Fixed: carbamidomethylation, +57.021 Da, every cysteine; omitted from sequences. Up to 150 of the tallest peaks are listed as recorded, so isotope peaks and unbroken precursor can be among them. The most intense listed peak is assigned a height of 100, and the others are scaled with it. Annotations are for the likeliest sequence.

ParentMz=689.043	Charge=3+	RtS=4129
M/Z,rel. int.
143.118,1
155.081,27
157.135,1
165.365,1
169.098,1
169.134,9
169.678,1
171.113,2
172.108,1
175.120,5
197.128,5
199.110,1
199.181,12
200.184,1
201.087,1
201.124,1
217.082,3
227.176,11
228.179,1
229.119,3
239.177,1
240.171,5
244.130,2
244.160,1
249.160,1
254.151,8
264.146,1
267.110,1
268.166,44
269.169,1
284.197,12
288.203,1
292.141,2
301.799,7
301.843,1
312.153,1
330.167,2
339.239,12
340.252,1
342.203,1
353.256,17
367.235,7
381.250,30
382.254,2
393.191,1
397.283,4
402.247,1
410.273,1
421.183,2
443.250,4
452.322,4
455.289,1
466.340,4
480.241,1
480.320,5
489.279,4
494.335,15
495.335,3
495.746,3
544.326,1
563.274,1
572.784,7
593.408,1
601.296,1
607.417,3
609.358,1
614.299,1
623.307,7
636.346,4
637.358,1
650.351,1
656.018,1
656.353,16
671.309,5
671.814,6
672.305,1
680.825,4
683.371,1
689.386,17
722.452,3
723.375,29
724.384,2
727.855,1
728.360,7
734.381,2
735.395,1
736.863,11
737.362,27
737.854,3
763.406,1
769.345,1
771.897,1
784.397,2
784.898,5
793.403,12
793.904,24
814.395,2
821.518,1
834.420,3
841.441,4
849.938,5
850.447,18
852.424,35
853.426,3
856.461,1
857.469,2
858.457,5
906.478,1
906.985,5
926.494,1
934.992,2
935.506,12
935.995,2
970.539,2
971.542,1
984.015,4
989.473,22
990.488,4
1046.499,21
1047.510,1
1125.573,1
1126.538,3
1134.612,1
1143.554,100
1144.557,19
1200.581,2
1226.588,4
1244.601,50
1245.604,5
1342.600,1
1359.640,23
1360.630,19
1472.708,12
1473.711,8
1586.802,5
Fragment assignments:
175.12,y(1) +R
288.20,y(2) +L
402.25,y(3) +N
489.28,y(4) +S
636.35,y(5) +F
723.38,y(6) +S
852.42,y(7) +E
989.47,y(8) +H
1046.50,y(9) +G
1143.55,y(10) +P
1244.60,y(11) +T
1359.64,y(12) +D
1472.71,y(13) +I
736.86,y(13)(2+)
793.40,y(14)(2+) +I
849.94,y(15)(2+) +L
906.48,y(16)(2+) +L
934.99,y(17)(2+) +G
656.02,y(18)(3+) +P
197.13,b(2) +VP
254.15,b(3) +G
367.24,b(4) +L
480.32,b(5) +L
593.41,b(6) +I
821.52,b(8) +ID
834.42,y(7)-H2O
1126.54,y(10)-NH3
563.27,y(10)-H2O(2+)
1226.59,y(11)-H2O
614.30,y(11)-NH3(2+)
1342.60,y(12)-NH3
671.31,y(12)-H2O(2+)
671.81,y(12)-NH3(2+)
727.86,y(13)-H2O(2+)
728.36,y(13)-NH3(2+)
784.40,y(14)-H2O(2+)
784.90,y(14)-NH3(2+)
841.44,y(15)-NH3(2+)
926.49,y(17)-NH3(2+)
169.13,a(2)
339.24,a(4)
452.32,a(5)
683.37,parent-NH3(3+)
143.12,internal GL-CO
155.08,internal PG
171.11,internal GL
199.11,internal TP
199.18,internal LL-CO
201.12,internal ID-CO
217.08,internal DT
227.18,internal LL
229.12,internal ID
267.11,internal HE
268.17,internal PGL
284.20,internal GLL
292.14,internal PGH
312.15,internal IDT-H2O
330.17,internal IDT
342.20,internal IID
381.25,internal PGLL
393.19,internal TPGH
397.28,internal GLLI
421.18,internal PGHE
443.25,internal IIDT
455.29,internal LIID
494.34,internal PGLLI
607.42,internal PGLLII
200.18,internal LL-CO isotope
228.18,internal LL isotope
269.17,internal PGL isotope
382.25,internal PGLL isotope
495.34,internal PGLLI isotope
724.38,y(6) isotope
853.43,y(7) isotope
1047.51,y(9) isotope
1144.56,y(10) isotope
1245.60,y(11) isotope
1473.71,y(13) isotope
Suggested sequence: VPGLLIIDTPGHESFSNLR (0.99)
Source protein: Eukaryotic translation initiation factor 5B (SMACR_01718, A0A8S9A5E6)
Protein positions: 570-588
Protein's organism: Sordaria macrospora
Observed mass: 2064.107 Da
Residues the ladder does not order: none

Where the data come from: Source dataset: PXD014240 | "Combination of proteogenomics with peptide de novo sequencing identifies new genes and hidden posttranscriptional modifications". The sample under study is from Sordaria macrospora. Recorded for this sample: strain: R19027 (wild type); genotype: wild type; genome: PRJNA391581; material: mycelium; time: 7 days; medium: BMM liquid medium; method: trypsin digestion, pH 8. Digest: trypsin.